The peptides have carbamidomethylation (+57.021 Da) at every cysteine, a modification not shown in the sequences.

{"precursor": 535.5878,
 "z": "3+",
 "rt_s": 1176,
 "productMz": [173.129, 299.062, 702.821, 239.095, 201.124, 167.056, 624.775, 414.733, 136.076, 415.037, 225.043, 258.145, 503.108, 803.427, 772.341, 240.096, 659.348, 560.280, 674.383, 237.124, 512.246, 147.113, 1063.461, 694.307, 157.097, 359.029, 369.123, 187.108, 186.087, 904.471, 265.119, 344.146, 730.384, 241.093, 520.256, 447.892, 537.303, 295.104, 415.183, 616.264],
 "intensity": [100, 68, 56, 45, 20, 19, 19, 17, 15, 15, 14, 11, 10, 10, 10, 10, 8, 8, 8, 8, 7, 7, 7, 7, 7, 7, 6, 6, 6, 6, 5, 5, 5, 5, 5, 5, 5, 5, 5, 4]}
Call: SIGVGQYQHDMNQK
Match confidence: 0.99
Mods: none; Precursor error: +0.2 ppm; Explained intensity: 47%; Cleavages seen: 7 of 13; Neutral mass: 1603.742 Da; Residues whose order the peaks leave open: S1-I2, G5-Q6, Y7-Q8, H9-D10, M11-Q13
Assigned peaks:
173.129,a2
702.821,y12++
201.124,b2
624.775,y10++
136.076,immonium Y
258.145,b3
772.341,y6
147.113,y1
1063.461,y8
694.307,y12-NH3++
157.097,int GV
186.087,int GQ
520.256,y4
616.264,y10-NH3++

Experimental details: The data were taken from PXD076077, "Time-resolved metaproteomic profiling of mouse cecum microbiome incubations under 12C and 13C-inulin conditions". Mouse cecal microbial communities were incubated anaerobically in diluted medium with inulin, either unlabeled or uniformly 13C-labeled, to trace substrate assimilation into proteins by proteomic stable isotope probing. Samples were taken over a 24-hour time course (0–24 h) with biological replicates and analysed by label-free metaproteomics. For digestion, trypsin was used. Spectra were recorded on Orbitrap Fusion using HCD fragmentation.